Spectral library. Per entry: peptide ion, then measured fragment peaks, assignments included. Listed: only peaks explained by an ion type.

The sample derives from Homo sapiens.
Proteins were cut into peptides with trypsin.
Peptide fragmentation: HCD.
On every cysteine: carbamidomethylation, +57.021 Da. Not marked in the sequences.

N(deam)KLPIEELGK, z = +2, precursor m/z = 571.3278
129.102|55.57 <y1-H2O>
130.086|7.30 <y1-NH3>
147.113|10.75 <y1>
183.149|10.50 <int. LP-CO>
186.124|1.86 <y2-H2O>
204.134|6.24 <y2>
211.144|6.68 <int. LP>
215.139|2.36 <int. IE-CO>
226.119|31.05 <b2-H2O>
227.102|2.77 <b2-NH3>
242.186|2.02 <int. KL>
243.133|1.76 <int. IE>
244.129|25.05 <b2>
259.091|2.10 <int. EE>
317.218|10.44 <y3>
329.219|2.25 <a3>
339.202|18.09 <b3-H2O>
340.184|19.53 <b3-NH3>
357.213|24.10 <b3>
372.176|5.48 <int. IEE>
393.224|2.66 <y7++>
428.253|5.21 <y4-H2O>
446.259|7.72 <y4>
453.269|1.45 <int. LPIE>
469.230|18.57 <int. PIEE>
562.324|1.83 <p-H2O++>
575.305|10.60 <y5>
582.315|14.47 <int. PIEEL>
688.389|7.89 <y6>
767.431|2.42 <y7-H2O>
785.440|100.00 <y7>
898.522|19.57 <y8>
Reliability: 0.99

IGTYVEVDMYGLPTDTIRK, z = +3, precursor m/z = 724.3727
104.052|5.52 <M immonium>
129.102|7.77 <y1-H2O>
136.075|35.55 <Y immonium>
143.117|6.76 <a2>
147.113|5.24 <y1>
159.076|4.53 <int. GT>
171.112|13.35 <b2>
187.144|15.72 <int. TI-CO>
201.123|6.00 <int. VE-CO>
215.138|5.93 <int. TI>
229.117|4.33 <int. VE>
237.122|6.73 <int. TY-CO>
254.149|4.81 <b3-H2O>
265.118|5.78 <int. TY>
272.159|8.98 <b3>
407.228|6.55 <y7-NH3++>
415.740|37.99 <y7++>
517.344|5.34 <y4>
632.375|6.90 <y5>
647.839|6.09 <y11++>
705.357|4.15 <y12++>
733.418|9.74 <y6>
754.892|6.34 <y13++>
810.898|4.29 <y14-NH3++>
819.413|12.54 <y14++>
830.471|100.00 <y7>
868.944|15.09 <y15++>
943.557|5.12 <y8>
950.478|6.84 <y16++>
950.983|8.89 <y16++ isotope>
990.458|5.51 <b9-H2O>
1000.578|28.08 <y9>
1029.512|13.72 <y18++>
1163.639|13.06 <y10>
1210.541|7.26 <b11-H2O>
1294.682|6.71 <y11>
1409.705|12.62 <y12>
Reliability: 0.99

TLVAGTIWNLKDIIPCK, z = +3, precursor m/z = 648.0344
129.102|44.90 <y1-H2O>
130.086|14.59 <y1-NH3>
147.113|25.42 <y1>
159.091|13.50 <W immonium>
187.144|100.00 <a2>
197.128|8.00 <b2-H2O>
215.139|65.19 <b2>
228.133|6.59 <int. VAG>
307.143|13.94 <y2>
314.206|7.83 <b3>
329.183|2.77 <int. VAGT>
404.196|62.01 <y3>
700.388|4.42 <y11++>
779.414|8.35 <y13++>
814.935|6.12 <y14++>
815.436|7.63 <y14++ isotope>
864.478|8.80 <y15++>
1286.672|2.91 <y10>
Reliability: 0.99